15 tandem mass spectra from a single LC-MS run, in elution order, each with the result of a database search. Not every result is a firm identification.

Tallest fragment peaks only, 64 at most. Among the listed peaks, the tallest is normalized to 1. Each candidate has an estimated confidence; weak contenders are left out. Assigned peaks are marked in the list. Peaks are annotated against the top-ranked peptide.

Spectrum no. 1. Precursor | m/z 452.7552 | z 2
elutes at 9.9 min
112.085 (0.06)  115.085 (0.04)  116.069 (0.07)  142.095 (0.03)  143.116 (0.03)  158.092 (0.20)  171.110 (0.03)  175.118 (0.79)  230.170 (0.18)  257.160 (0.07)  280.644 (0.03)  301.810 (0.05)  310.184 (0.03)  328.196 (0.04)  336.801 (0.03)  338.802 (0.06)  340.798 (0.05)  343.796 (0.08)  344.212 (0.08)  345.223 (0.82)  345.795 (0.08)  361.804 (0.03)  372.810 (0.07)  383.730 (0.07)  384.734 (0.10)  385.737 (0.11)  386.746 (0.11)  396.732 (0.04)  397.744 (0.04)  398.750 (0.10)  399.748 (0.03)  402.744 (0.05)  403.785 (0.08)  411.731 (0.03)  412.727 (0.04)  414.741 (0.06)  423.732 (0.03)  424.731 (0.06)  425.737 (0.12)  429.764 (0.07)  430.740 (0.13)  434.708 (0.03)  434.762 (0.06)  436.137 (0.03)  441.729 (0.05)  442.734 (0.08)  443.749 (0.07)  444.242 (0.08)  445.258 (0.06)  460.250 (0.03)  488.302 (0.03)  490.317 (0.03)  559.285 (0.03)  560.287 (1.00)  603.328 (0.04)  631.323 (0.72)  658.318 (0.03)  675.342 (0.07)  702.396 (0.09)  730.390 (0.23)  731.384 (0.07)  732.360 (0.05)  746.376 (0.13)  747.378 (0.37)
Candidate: no confident match

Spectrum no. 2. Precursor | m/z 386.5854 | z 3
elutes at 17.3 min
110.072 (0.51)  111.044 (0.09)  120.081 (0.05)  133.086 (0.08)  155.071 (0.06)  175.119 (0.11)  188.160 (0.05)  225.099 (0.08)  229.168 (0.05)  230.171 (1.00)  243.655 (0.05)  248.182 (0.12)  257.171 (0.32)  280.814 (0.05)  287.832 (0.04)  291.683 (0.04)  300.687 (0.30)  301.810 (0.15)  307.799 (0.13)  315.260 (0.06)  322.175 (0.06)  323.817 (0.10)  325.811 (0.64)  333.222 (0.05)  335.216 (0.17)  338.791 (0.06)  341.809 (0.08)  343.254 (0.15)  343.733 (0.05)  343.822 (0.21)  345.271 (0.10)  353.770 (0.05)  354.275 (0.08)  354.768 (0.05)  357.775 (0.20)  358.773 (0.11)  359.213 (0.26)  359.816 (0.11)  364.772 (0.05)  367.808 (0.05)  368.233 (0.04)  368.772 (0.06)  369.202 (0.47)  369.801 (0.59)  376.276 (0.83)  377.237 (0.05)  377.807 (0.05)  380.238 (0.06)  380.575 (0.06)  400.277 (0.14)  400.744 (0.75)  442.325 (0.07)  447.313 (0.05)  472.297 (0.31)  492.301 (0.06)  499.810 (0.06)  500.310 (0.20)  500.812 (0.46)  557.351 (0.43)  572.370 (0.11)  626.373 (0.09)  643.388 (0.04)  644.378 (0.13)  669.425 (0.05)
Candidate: no confident match

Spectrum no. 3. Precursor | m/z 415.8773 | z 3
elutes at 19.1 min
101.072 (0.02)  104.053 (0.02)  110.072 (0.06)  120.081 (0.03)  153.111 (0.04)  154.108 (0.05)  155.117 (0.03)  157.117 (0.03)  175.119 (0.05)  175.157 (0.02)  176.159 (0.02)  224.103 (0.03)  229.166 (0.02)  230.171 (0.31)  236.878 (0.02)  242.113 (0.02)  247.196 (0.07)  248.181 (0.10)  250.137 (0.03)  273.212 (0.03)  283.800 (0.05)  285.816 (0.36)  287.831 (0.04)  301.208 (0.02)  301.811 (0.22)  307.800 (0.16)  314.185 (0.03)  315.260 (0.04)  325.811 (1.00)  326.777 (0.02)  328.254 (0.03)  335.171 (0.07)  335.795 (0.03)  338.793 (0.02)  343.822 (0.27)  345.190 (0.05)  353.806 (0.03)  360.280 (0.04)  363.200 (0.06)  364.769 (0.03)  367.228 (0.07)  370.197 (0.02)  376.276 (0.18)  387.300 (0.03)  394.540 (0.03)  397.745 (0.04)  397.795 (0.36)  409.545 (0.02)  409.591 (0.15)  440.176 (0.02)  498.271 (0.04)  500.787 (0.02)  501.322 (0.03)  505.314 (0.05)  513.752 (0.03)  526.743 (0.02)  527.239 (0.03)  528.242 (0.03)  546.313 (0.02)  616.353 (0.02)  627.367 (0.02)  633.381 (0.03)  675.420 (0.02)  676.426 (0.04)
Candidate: no confident match

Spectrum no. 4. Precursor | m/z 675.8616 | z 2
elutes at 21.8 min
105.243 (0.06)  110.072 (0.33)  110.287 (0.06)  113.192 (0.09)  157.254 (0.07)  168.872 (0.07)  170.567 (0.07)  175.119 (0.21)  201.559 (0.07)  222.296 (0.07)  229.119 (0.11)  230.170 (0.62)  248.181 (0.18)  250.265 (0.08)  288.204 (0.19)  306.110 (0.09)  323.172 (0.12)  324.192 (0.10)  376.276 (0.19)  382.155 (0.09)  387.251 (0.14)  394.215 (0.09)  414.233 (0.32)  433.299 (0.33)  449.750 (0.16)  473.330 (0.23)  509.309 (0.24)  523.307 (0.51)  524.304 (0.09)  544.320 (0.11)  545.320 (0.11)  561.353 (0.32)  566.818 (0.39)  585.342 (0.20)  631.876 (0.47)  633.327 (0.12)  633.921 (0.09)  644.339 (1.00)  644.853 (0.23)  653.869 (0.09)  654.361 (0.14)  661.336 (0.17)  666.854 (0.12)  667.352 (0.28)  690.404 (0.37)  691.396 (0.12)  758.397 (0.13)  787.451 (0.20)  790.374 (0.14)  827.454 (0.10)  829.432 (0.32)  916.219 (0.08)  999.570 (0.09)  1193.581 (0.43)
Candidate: unassigned

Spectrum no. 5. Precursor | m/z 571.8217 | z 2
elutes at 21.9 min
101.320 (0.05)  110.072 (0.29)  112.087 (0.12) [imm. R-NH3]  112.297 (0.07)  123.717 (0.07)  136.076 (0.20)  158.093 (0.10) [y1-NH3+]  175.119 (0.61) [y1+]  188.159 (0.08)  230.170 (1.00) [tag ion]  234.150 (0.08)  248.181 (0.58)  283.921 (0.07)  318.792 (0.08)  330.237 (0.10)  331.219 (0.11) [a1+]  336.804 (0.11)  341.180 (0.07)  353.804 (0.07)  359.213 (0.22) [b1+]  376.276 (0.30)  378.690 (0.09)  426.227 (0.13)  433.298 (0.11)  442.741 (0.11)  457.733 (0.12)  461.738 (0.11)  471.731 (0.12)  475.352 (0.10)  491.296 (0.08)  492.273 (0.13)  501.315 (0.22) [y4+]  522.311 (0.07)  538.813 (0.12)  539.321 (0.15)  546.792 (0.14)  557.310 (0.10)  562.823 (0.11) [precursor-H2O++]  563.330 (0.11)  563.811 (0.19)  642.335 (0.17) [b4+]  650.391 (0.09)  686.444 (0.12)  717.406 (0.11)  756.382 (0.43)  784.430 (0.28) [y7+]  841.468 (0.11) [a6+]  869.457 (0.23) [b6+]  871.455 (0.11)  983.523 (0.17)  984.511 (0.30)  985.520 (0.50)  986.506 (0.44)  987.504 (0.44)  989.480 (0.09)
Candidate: [TMT6plex]-EGPENIVR
Confidence in the match: moderate, 75%

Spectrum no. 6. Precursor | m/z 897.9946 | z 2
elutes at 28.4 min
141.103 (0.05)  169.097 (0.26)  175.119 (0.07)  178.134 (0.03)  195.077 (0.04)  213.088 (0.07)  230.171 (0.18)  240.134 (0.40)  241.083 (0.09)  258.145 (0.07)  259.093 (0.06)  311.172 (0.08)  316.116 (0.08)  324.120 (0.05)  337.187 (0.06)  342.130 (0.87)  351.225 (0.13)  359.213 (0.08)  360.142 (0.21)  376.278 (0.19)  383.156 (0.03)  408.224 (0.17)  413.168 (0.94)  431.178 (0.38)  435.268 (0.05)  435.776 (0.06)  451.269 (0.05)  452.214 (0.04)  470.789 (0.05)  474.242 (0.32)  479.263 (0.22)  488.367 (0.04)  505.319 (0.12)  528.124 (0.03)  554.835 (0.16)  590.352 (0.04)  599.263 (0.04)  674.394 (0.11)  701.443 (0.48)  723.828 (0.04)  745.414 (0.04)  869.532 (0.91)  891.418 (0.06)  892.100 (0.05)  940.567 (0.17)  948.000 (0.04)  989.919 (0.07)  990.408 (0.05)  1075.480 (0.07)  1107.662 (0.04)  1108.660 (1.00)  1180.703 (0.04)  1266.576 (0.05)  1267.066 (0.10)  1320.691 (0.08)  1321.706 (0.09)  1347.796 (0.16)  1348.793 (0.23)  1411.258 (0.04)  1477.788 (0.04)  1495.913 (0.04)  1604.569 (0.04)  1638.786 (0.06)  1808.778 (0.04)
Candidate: no reliable match

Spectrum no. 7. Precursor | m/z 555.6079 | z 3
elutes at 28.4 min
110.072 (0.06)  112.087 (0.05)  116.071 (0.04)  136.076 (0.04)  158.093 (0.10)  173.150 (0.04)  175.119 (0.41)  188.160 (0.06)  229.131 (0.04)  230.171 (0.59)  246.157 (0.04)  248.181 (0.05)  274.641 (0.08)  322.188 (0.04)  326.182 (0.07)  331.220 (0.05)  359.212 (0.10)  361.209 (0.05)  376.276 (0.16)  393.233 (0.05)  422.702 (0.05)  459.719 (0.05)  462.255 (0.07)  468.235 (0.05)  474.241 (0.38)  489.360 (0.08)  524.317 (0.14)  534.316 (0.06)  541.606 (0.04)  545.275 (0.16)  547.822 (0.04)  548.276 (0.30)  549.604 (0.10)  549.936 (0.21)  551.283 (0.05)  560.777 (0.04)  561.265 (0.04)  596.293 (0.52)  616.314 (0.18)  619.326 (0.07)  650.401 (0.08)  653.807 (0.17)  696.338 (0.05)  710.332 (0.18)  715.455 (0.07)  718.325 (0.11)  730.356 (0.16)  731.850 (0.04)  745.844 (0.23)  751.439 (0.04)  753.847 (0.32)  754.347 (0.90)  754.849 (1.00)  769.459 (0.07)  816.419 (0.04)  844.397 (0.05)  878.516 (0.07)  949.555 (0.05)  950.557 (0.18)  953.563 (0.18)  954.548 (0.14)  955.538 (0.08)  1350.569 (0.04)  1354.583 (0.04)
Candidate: no peptide assigned

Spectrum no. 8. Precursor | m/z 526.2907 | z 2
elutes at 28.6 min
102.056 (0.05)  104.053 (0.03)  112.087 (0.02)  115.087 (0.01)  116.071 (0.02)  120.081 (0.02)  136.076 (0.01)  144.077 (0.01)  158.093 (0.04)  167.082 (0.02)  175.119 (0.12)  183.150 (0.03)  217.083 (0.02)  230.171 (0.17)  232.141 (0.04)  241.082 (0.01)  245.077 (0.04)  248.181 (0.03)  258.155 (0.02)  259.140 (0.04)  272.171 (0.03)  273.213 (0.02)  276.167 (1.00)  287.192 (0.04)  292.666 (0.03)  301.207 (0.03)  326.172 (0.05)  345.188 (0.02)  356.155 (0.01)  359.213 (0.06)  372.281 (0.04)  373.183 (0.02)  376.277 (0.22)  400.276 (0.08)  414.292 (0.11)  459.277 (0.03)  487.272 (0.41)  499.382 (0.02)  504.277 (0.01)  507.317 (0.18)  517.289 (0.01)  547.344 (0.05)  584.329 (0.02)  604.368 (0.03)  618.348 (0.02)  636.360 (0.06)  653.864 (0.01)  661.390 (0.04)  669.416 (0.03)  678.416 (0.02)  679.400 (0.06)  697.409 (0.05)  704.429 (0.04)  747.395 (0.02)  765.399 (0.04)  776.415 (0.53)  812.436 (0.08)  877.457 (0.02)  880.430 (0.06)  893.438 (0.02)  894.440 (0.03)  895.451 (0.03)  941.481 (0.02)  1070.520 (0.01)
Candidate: no peptide assigned
Several fragments fit a peptide of similar m/z: [TMT6plex]-EQPLDEEMK[TMT6plex]/3 at m/z 526.28, with y1+ 376.277, b2+ 487.272, y2+ 507.317, y3+ 636.360, b4+ 697.409, y4+ 765.399, b5+ 812.436, y5+ 880.430, b6+ 941.481, b7+ 1070.520

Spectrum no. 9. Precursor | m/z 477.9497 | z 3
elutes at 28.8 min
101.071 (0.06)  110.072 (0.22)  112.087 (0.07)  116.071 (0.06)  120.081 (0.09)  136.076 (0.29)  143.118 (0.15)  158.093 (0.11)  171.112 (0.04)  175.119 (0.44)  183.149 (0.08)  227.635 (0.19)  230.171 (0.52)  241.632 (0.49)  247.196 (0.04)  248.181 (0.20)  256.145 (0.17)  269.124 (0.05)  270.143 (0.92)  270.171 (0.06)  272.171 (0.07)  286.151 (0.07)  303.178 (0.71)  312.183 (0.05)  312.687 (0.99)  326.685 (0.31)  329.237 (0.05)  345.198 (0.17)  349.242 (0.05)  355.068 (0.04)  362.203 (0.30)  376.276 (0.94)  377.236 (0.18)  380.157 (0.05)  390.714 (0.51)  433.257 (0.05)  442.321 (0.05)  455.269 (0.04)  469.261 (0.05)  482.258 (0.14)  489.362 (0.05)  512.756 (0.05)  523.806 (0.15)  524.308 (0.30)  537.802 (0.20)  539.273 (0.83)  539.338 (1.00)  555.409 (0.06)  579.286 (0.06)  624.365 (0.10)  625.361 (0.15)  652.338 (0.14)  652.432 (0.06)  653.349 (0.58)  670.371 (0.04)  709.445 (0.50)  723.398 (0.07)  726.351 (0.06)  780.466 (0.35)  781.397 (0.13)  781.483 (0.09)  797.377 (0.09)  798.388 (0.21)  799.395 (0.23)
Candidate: not identified

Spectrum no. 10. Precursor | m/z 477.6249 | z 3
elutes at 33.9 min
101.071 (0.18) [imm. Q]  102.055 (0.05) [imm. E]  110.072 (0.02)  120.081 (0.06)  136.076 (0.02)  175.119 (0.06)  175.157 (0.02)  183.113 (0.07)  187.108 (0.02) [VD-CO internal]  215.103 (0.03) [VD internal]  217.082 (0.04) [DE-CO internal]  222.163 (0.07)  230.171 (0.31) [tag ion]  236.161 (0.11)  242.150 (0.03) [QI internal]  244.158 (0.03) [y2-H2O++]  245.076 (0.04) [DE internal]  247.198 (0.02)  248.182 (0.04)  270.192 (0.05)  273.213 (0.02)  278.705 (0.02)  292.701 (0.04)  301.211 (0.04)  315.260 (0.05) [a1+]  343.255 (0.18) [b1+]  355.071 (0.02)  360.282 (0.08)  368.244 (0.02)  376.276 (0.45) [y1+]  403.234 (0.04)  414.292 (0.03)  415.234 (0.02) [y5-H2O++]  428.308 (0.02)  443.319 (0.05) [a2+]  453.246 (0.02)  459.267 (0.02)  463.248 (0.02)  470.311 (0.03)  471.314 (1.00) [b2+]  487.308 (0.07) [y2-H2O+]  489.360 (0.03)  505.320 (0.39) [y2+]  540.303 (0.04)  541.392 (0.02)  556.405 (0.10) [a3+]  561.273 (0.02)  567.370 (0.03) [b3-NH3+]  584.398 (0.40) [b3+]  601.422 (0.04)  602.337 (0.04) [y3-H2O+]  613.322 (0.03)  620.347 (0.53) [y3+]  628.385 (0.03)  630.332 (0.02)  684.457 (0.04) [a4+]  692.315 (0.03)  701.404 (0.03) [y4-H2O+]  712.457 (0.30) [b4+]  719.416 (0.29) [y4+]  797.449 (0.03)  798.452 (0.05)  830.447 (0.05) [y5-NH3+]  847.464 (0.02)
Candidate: [TMT6plex]-LQIQVDEK[TMT6plex]
Confidence in the match: very high, 99%
Error: -1.2 ppm | Bond coverage: 7 of 7 | Protein: Iron-sulfur cluster assembly enzyme ISCU (Iscu, Q9D7P6)

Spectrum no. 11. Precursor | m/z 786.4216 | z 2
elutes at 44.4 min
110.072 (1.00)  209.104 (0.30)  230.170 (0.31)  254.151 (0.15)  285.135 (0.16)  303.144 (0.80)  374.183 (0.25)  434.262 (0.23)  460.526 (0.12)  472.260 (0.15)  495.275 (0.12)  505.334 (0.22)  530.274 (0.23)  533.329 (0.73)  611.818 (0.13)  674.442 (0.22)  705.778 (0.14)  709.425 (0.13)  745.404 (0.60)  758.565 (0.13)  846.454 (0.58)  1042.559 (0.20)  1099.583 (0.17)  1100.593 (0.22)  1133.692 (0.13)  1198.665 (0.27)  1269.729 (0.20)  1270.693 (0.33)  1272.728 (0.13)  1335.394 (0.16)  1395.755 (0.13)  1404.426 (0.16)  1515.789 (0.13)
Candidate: no reliable match

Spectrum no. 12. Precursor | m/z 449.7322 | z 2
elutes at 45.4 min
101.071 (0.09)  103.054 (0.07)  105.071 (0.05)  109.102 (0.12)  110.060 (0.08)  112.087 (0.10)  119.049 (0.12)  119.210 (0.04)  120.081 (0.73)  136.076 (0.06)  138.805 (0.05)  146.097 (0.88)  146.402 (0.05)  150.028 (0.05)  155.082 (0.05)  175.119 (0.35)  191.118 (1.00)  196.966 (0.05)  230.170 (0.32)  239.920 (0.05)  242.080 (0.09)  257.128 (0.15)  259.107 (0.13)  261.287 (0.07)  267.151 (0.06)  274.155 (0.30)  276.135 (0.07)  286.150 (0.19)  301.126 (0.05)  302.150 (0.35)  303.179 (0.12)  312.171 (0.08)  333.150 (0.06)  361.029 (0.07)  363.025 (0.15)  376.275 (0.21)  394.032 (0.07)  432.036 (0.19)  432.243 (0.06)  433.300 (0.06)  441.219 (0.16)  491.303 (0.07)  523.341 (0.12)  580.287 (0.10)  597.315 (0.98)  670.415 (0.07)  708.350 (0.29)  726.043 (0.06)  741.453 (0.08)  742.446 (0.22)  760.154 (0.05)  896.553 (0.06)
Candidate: none found

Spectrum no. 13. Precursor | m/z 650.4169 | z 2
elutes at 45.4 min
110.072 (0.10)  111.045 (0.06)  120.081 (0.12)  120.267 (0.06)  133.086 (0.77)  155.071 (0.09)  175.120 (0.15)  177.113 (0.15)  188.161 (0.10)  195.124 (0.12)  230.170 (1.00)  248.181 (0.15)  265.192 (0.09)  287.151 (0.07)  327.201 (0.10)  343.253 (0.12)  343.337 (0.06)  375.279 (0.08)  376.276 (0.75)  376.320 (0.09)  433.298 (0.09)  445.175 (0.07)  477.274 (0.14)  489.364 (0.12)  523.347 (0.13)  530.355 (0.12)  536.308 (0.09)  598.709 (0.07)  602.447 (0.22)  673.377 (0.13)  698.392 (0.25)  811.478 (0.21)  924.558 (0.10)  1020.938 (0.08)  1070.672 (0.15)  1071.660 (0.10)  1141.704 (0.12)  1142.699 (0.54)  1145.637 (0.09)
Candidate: unknown

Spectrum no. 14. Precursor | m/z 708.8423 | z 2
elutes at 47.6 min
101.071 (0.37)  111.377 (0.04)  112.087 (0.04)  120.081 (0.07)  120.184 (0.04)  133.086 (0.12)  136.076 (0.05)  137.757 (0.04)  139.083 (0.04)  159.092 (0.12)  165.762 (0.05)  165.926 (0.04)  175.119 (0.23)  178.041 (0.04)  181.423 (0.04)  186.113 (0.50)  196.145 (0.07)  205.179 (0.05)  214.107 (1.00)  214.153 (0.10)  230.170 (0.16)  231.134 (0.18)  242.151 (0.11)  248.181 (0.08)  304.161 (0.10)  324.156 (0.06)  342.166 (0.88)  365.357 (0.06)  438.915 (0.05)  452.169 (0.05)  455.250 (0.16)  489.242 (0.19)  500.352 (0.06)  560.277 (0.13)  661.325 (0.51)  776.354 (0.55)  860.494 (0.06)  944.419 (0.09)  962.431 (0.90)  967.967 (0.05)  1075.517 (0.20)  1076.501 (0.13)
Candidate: unknown

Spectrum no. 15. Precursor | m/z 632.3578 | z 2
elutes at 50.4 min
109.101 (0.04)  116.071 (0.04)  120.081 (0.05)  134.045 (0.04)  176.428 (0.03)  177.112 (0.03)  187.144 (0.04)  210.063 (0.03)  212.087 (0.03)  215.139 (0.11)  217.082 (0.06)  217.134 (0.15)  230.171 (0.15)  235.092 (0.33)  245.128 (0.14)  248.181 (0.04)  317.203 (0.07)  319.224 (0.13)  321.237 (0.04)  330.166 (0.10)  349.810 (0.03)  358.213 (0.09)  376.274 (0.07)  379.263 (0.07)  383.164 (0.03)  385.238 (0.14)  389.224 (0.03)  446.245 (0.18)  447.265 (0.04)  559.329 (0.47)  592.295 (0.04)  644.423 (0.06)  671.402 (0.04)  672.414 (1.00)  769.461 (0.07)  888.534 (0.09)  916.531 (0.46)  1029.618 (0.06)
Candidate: no confident match

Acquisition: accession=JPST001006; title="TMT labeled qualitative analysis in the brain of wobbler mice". The sample was taken from Mus musculus. The proteins had been digested by trypsin. Mass spectrometer: Q Exactive.